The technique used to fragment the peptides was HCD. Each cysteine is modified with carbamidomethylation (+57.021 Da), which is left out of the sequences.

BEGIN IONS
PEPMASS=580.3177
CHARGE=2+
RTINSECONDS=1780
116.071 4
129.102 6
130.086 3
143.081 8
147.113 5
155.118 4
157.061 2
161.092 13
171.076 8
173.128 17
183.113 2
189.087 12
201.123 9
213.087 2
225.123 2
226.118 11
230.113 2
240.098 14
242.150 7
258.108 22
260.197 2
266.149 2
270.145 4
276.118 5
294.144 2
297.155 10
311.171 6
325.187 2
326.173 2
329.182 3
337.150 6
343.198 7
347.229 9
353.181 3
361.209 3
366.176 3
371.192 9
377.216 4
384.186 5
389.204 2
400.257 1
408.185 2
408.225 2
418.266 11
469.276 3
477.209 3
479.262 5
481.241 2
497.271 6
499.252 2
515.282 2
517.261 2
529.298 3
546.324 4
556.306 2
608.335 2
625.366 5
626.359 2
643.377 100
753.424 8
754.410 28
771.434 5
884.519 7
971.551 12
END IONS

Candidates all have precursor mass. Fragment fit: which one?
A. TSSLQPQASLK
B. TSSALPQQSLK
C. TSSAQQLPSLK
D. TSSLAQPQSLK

TSSLQPQASLK, candidate A. Matches (b and y ions) = 13 for A, 7 for B, 7 for C and 9 for D.

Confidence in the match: 99%
Peak identities:
147.11	y1 +K
260.20	y2 +L
347.23	y3 +S
418.27	y4 +A
546.32	y5 +Q
643.38	y6 +P
771.43	y7 +Q
884.52	y8 +L
971.55	y9 +S
189.09	b2 +TS
276.12	b3 +S
389.20	b4 +L
517.26	b5 +Q
129.10	y1-H2O
130.09	y1-NH3
400.26	y4-H2O
529.30	y5-NH3
625.37	y6-H2O
753.42	y7-H2O
754.41	y7-NH3
377.22	y7-H2O^2+
171.08	b2-H2O
258.11	b3-H2O
371.19	b4-H2O
499.25	b5-H2O
161.09	a2
361.21	a4
173.13	SL-CO internal
183.11	SL-H2O internal
201.12	SL internal
226.12	QP internal
242.15	LQ internal
297.16	PQA internal
311.17	SLQ-H2O internal
329.18	SLQ internal
384.19	PQAS internal
497.27	PQASL internal